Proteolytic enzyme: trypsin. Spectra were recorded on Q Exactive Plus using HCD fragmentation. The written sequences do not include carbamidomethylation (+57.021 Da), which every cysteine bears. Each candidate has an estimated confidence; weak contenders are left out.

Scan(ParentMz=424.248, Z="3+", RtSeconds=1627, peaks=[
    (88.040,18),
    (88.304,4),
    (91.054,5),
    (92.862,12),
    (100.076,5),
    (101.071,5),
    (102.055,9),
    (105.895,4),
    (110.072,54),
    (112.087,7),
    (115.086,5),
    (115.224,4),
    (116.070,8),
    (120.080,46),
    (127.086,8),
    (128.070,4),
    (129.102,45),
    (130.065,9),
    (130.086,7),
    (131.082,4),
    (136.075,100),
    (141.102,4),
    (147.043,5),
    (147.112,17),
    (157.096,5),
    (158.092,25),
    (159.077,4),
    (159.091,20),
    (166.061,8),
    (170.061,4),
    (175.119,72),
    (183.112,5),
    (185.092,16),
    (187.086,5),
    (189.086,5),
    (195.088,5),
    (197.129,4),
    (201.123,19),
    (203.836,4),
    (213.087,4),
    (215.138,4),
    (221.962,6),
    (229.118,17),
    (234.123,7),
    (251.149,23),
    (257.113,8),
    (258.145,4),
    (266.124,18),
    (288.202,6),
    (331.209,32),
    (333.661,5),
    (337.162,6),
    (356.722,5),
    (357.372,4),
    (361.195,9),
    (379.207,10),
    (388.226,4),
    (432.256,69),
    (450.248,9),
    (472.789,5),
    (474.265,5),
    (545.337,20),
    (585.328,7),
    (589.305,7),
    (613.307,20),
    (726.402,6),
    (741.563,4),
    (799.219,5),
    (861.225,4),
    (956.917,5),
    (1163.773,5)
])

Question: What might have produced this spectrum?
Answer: IHQAYLLTGVR (99%)

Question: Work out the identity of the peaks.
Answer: y1 (175.119), y3 (331.209), y4 (432.256), y5 (545.337), b2 (251.149), b3 (379.207), b4 (450.248), b5 (613.307), b6 (726.402), y1-NH3 (158.092), b3-H2O (361.195), int(GV-CO) (129.102), int(TG-CO) (131.082), int(GV) (157.096), int(TG) (159.077), int(LT-H2O) (197.129), int(LT) (215.138), int(TGV) (258.145), int(HQ) (266.124), int(HQA) (337.162), immonium Q (101.071), immonium H (110.072), immonium R-NH3 (112.087), immonium Y (136.075)

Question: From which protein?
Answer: DNA polymerase III subunit gamma/tau (dnaX, A0A9W6GX03, Methylocystis echinoides), residues 65 to 75 (other genes whose proteins hold it: 1).

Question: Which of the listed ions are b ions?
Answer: b2, b3, b4, b5 and b6.

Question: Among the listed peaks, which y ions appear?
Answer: y1, y3, y4 and y5.